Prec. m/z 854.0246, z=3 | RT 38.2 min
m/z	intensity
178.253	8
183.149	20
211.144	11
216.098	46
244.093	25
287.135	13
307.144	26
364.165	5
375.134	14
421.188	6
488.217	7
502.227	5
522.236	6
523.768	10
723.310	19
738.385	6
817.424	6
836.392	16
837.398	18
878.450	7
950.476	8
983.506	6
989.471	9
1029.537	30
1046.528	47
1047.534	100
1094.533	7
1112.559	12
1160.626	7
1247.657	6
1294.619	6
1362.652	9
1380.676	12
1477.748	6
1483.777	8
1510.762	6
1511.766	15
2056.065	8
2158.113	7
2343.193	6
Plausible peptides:
1. (+57.02)-DAMIC(+57.02)AGASGVSSC(+57.02)M(+15.99)GDSGGPLVC(+57.02)K	unlikely
2. D(+57.02)AMIC(+57.02)AGASGVSSC(+57.02)M(+15.99)GDSGGPLVC(+57.02)K	unlikely
Explained peaks under the best match:
178.253	8	?
183.149	20	?
211.144	11	?
216.098	46	a2
244.093	25	b2
287.135	13	internal-AGAS
307.144	26	y2
364.165	5	?
375.134	14	b3
421.188	6	?
488.217	7	b4
502.227	5	?
522.236	6	?
523.768	10	?
723.310	19	?
738.385	6	?
817.424	6	y8
836.392	16	?
837.398	18	?
878.450	7	?
950.476	8	?
983.506	6	?
989.471	9	y10
1029.537	30	?
1046.528	47	?
1047.534	100	?
1094.533	7	?
1112.559	12	?
1160.626	7	?
1247.657	6	?
1294.619	6	?
1362.652	9	?
1380.676	12	?
1477.748	6	?
1483.777	8	?
1510.762	6	?
1511.766	15	?
2056.065	8	?
2158.113	7	?
2343.193	6	?

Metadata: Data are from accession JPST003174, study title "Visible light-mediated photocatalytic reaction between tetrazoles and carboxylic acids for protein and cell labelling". Proteins were digested with trypsin. Fragmentation was carried out by HCD.